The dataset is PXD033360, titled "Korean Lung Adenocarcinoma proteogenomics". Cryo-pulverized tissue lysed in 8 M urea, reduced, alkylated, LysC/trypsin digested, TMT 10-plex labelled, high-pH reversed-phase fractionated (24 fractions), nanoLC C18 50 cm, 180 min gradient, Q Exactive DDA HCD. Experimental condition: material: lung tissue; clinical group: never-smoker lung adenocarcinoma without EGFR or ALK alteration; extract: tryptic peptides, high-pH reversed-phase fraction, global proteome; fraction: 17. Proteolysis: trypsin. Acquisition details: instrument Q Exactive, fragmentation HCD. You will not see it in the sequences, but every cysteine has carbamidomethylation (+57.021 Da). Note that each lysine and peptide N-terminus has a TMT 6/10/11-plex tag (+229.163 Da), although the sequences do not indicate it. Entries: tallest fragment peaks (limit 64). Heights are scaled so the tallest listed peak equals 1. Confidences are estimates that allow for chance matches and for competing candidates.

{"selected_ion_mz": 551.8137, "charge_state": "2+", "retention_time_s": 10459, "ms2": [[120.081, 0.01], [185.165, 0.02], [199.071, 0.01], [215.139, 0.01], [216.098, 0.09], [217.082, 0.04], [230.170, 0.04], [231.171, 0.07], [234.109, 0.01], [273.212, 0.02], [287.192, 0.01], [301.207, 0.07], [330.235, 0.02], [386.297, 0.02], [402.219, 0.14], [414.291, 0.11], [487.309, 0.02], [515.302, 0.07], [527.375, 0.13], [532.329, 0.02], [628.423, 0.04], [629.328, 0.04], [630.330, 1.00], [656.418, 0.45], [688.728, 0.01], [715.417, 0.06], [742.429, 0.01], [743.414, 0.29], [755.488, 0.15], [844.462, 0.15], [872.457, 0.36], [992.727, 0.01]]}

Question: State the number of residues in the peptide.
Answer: 8 residues.

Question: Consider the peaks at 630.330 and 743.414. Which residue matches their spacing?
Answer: Gap of 113.084 observed, consistent with residue mass 113.084 for leucine or isoleucine (L/I).

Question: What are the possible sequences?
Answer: GDLDLELV
Confidence: 0.99

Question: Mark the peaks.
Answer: intact tag (230.170), y2 (231.171), b1 (287.192), b2 (402.219), a3 (487.309), b3 (515.302), b4 (630.330), a5 (715.417), b5 (743.414), a6 (844.462), b6 (872.457)

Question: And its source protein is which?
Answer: Interleukin enhancer-binding factor 3 (ILF3, Q12906), residues 106 to 113.